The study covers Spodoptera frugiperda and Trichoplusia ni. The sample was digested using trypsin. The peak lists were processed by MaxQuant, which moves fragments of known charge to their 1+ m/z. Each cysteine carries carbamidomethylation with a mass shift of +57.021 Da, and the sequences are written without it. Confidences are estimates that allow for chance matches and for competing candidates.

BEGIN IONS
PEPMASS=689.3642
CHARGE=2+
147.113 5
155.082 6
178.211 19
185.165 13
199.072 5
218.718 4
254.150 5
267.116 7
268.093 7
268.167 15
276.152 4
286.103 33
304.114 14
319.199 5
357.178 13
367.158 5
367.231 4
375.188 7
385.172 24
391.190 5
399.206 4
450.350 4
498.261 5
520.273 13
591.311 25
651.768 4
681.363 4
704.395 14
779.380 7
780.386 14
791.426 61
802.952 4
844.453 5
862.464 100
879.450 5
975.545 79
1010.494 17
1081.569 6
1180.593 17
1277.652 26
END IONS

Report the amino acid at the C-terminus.
Lysine, symbol K.

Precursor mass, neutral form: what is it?
M = (m/z − 1.00728) × 2 = 1376.714 Da.

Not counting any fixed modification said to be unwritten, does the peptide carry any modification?
No, none.

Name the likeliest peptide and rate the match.
ESSVLASLASNTAK
Reliability: 0.99

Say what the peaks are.
147.113 (y1), 199.072 (b2-H2O), 286.103 (b3-H2O), 304.114 (b3), 319.199 (y3), 385.172 (b4-H2O), 498.261 (b5-H2O), 520.273 (y5), 591.311 (y6), 704.395 (y7), 791.426 (y8), 844.453 (y9-H2O), 862.464 (y9), 975.545 (y10)

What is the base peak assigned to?
The peak at m/z 862.464 is assigned to y9, which represents the last 9 residues (ASLASNTAK), charge 1+.

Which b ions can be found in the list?
b3.